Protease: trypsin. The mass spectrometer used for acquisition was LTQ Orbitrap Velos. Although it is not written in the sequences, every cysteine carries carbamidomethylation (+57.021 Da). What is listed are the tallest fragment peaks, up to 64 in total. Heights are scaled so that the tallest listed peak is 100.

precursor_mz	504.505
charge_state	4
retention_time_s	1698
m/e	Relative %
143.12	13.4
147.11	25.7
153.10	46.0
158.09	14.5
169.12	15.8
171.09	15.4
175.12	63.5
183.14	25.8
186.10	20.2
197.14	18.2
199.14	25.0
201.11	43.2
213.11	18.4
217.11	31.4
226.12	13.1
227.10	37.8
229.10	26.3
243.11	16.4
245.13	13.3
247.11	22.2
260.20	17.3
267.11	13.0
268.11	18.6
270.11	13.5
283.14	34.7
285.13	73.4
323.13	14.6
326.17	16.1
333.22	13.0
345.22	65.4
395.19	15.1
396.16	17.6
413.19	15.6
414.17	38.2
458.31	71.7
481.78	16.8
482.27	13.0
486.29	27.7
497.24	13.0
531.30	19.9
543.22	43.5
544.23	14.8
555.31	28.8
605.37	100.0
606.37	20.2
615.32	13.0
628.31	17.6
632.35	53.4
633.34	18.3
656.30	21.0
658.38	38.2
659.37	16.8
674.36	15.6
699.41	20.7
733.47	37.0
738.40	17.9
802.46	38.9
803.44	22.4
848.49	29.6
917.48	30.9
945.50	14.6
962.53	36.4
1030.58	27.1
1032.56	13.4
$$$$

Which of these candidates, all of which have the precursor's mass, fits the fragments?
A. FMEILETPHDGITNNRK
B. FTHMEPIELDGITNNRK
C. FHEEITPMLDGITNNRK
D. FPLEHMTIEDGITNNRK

(C)

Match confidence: 0.99
Marked peaks:
ion	m/z
y1	147.11
b2	285.13
b3-H2O	396.16
b3	414.17
y4	531.30
b4	543.22
y5-NH3	615.32
a5	628.31
y5	632.35
b5	656.30
y7	802.46
y8	917.48
y9	1030.58